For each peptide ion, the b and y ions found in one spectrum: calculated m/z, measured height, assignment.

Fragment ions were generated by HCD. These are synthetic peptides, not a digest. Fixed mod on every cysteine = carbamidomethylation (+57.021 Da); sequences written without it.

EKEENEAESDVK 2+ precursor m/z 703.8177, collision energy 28
147.113:38 [y1+] / 246.181:100 [y2+] / 258.145:13 [b2+] / 387.187:26 [b3+] / 448.240:23 [y4+]
516.230:9 [b4+] / 577.283:12 [y5+] / 630.273:14 [b5+] / 639.296:45 [y11++] / 648.320:28 [y6+]
777.362:20 [y7+] / 891.405:41 [y8+] / 959.395:9 [b8+] / 1020.448:29 [y9+] / 1149.491:74 [y10+]
1161.454:43 [b10+] / 1260.523:14 [b11+]

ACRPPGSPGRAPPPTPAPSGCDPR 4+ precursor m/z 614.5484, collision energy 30
175.119:3 [y1+] / 232.075:1 [b2+] / 272.172:100 [y2+] / 363.671:3 [b7++] / 369.854:7 [b11+++]
388.176:5 [b3+] / 394.671:26 [y7++] / 402.205:24 [b12+++] / 434.556:6 [b13+++] / 478.716:8 [y9++]
500.589:6 [b15+++] / 518.759:1 [b10++] / 554.277:29 [b11++] / 602.804:8 [b12++] / 604.251:5 [y5+]
606.297:2 [y18+++] / 639.303:1 [b6+] / 651.330:4 [b13++] / 691.283:11 [y6+] / 726.335:3 [b7+]
742.039:5 [y22+++] / 750.380:95 [b15++] / 788.336:67 [y7+] / 798.907:1 [b16++] / 834.425:45 [b17++]
859.373:9 [y8+] / 956.425:17 [y9+]

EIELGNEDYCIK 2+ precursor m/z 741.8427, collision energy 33
147.113:32 [y1+] / 243.134:40 [b2+] / 260.197:12 [y2+] / 372.177:31 [b3+] / 420.228:28 [y3+]
583.291:35 [y4+] / 698.318:22 [y5+] / 827.360:23 [y6+] / 941.403:15 [y7+] / 998.425:100 [y8+]
1111.509:36 [y9+] / 1240.551:23 [y10+]